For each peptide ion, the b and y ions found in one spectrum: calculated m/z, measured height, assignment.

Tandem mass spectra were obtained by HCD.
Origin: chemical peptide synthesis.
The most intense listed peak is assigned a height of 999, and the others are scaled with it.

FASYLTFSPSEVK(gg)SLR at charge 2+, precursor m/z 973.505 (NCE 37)
1029.569; 999 y_8 | 1116.601; 849 y_9 | 1364.717; 789 y_11 | 1263.669; 609 y_10
219.113; 360 b_2 | 306.145; 260 b_3 | 1477.801; 210 y_12 | 175.119; 200 y_1
716.441; 170 y_5 | 617.373; 80 y_4 | 932.516; 80 y_7 | 375.235; 70 y_3
469.208; 40 b_4 | 845.484; 40 y_6 | 1640.864; 40 y_13 | 288.203; 30 y_2

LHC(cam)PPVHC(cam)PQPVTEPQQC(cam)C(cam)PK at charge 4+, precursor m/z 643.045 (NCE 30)
613.781; 999 b_10++ | 459.202; 969 y_7++ | 917.397; 619 y_7 | 251.150; 470 b_2
411.181; 410 b_3 | 692.285; 270 y_5 | 564.227; 190 y_4 | 711.842; 170 b_12++
826.887; 170 b_14++ | 244.166; 140 y_2 | 1147.487; 140 y_9 | 820.344; 130 y_6
501.226; 110 b_8++ | 1226.556; 110 b_10 | 409.523; 100 b_10+++ | 508.580; 80 b_13+++
762.366; 80 b_13++ | 404.196; 70 y_3 | 1046.439; 60 y_8 | 662.308; 50 b_11++
1001.444; 50 b_8 | 841.414; 40 b_7 | 549.752; 30 b_9++ | 704.355; 30 b_6
1228.540; 30 y_20++ | 147.113; 20 y_1 | 410.676; 10 y_6++ | 421.211; 10 b_7++
441.874; 10 b_11+++ | 672.308; 10 y_11++

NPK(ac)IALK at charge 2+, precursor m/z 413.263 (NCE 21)
356.242; 999 y_6++ | 444.318; 230 y_4 | 147.113; 140 y_1 | 711.476; 140 y_6
614.424; 120 y_5 | 331.234; 80 y_3 | 566.330; 70 b_5 | 260.197; 60 y_2
382.208; 40 b_3 | 307.715; 20 y_5++ | 212.103; 10 b_2 | 495.293; 10 b_4

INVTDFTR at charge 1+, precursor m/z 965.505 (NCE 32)
423.235; 999 y_3 | 175.119; 420 y_1 | 228.134; 390 b_2 | 327.203; 170 b_3
543.277; 110 b_5 | 276.167; 70 y_2 | 428.250; 70 b_4 | 538.262; 70 y_4
738.378; 50 y_6 | 639.310; 40 y_5 | 690.346; 40 b_6 | 791.393; 30 b_7
852.421; 20 y_7

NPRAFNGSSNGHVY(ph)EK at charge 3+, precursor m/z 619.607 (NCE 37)
519.185; 999 y_3 | 618.253; 959 y_4 | 757.374; 480 b_7 | 586.310; 430 b_5
378.160; 410 y_5++ | 620.284; 410 b_12++ | 1102.502; 390 b_11 | 812.334; 330 y_6
147.113; 320 y_1 | 755.312; 260 y_5 | 700.353; 250 b_6 | 844.406; 230 b_8
406.671; 220 y_6++ | 931.438; 200 b_9 | 276.155; 170 y_2 | 926.377; 170 y_7
1045.481; 170 b_10 | 1013.409; 160 y_8 | 368.204; 140 b_3 | 439.241; 140 b_4
791.333; 130 b_14++ | 507.208; 120 y_8++ | 379.191; 110 b_7++ | 463.692; 100 y_7++
350.680; 80 b_6++ | 669.819; 80 b_13++ | 293.658; 70 b_5++ | 550.724; 60 y_9++
551.755; 60 b_11++ | 855.855; 60 b_15++ | 212.103; 40 b_2 | 579.235; 40 y_10++
1157.462; 30 y_10 | 220.124; 20 b_4++ | 709.790; 20 y_12++ | 871.886; 20 y_15++

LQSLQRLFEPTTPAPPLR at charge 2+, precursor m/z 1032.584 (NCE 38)
949.547; 999 y_9 | 175.119; 673 y_1 | 1115.621; 543 b_9 | 482.309; 489 y_4
242.150; 413 b_2 | 329.182; 348 b_3 | 650.398; 337 y_6 | 1225.658; 315 y_11
1338.742; 261 y_12 | 1078.589; 228 y_10 | 1582.859; 206 b_14 | 726.426; 185 b_6
751.446; 98 y_7 | 986.578; 87 b_8 | 912.012; 76 y_16++ | 385.256; 65 y_3
839.510; 65 b_7 | 1313.721; 65 b_11 | 1414.769; 65 b_12 | 553.346; 54 y_5
570.325; 54 b_5 | 747.925; 54 y_13++ | 852.494; 54 y_8 | 1511.822; 54 b_13
442.266; 43 b_4 | 868.496; 33 y_15++ | 1890.048; 33 b_17

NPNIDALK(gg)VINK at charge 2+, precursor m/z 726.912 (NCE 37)
212.103; 999 b_2 | 261.156; 829 y_2 | 147.113; 380 y_1 | 1014.594; 300 y_8
473.308; 290 y_4 | 715.446; 270 y_5 | 374.240; 250 y_3 | 326.146; 230 b_3
1127.678; 180 y_9 | 899.567; 170 y_7 | 828.530; 110 y_6 | 669.891; 70 y_11++
1241.721; 70 y_10

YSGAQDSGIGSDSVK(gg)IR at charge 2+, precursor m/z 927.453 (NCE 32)
975.522; 999 y_8 | 1232.659; 380 y_11 | 1145.627; 370 y_10 | 1347.686; 360 y_12
716.441; 260 y_5 | 1088.606; 180 y_9 | 918.500; 170 y_7 | 530.341; 140 y_3
175.119; 100 y_1 | 831.468; 100 y_6 | 1475.745; 100 y_13 | 308.124; 90 b_3
379.161; 70 b_4 | 288.203; 60 y_2 | 251.103; 50 b_2 | 507.220; 50 b_5
629.409; 40 y_4 | 622.247; 30 b_6 | 1603.803; 30 y_15 | 709.279; 20 b_7
766.300; 20 b_8 | 879.384; 20 b_9 | 845.921; 10 y_16++

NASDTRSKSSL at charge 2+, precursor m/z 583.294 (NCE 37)
980.501; 999 y_9 | 778.442; 579 y_7 | 186.087; 440 b_2 | 893.469; 340 y_8
219.134; 230 y_2 | 132.102; 220 y_1 | 389.725; 220 y_7++ | 526.273; 200 y_10++
490.754; 170 y_9++ | 860.422; 170 b_8 | 474.231; 130 b_9++ | 1051.538; 130 y_10
306.166; 80 y_3 | 732.327; 70 b_7 | 273.119; 60 b_3 | 517.747; 60 b_10++
947.454; 60 b_9

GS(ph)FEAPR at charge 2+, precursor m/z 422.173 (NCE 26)
472.251; 999 y_4 | 343.209; 609 y_3 | 272.172; 200 y_2 | 619.320; 100 y_5
175.119; 50 y_1 | 310.164; 30 y_5++ | 225.027; 20 b_2

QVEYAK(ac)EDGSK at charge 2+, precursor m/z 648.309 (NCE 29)
1068.484; 999 y_9 | 776.378; 979 y_7 | 705.341; 719 y_6 | 939.442; 719 y_8
535.236; 500 y_5 | 291.166; 330 y_3 | 228.134; 280 b_2 | 406.193; 280 y_4
470.225; 270 y_8++ | 357.177; 130 b_3 | 388.693; 90 y_7++ | 1167.553; 80 y_10
147.113; 70 y_1 | 234.145; 60 y_2 | 353.174; 40 y_6++ | 520.240; 20 b_4
534.746; 20 y_9++ | 591.277; 20 b_5 | 1149.506; 20 b_10

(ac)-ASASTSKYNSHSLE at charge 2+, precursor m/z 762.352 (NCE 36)
201.087; 999 b_2 | 272.124; 619 b_3 | 632.284; 260 b_12++ | 1064.501; 260 y_9
977.469; 250 y_8 | 359.156; 200 b_4 | 485.235; 200 y_4 | 1252.580; 190 y_11
148.060; 180 y_1 | 1039.469; 170 b_10 | 572.267; 160 y_5 | 588.768; 150 b_11++
1165.548; 150 y_10 | 952.437; 140 b_9 | 686.310; 130 y_6 | 261.145; 110 y_2

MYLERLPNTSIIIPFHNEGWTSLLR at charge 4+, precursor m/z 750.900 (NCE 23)
728.870; 999 y_12++ | 902.829; 928 y_23+++ | 841.954; 614 y_14++ | 785.412; 442 y_13++
295.111; 328 b_2 | 957.183; 285 y_24+++ | 898.496; 271 y_15++ | 865.134; 257 y_22+++
942.012; 185 y_16++ | 603.303; 143 b_10++ | 659.845; 128 b_11++ | 806.423; 128 b_6
732.392; 114 y_19+++ | 716.387; 100 b_12++ | 559.787; 86 b_9++ | 822.120; 71 y_21+++
1205.598; 71 b_10 | 1456.733; 71 y_12 | 408.195; 57 b_3 | 509.263; 57 b_8++
606.810; 57 y_10++ | 992.536; 57 y_17++ | 1017.519; 43 b_8 | 1075.553; 43 y_9
1206.612; 43 b_20++ | 1318.682; 43 b_11 | 589.367; 29 y_5 | 680.344; 29 y_11++
693.339; 29 b_5 | 772.929; 29 b_13++ | 832.468; 29 y_7 | 961.510; 29 y_8
1118.566; 29 b_9 | 452.241; 14 b_7++ | 486.249; 14 y_12+++ | 488.319; 14 y_4
599.333; 14 y_15+++ | 1049.558; 14 y_18++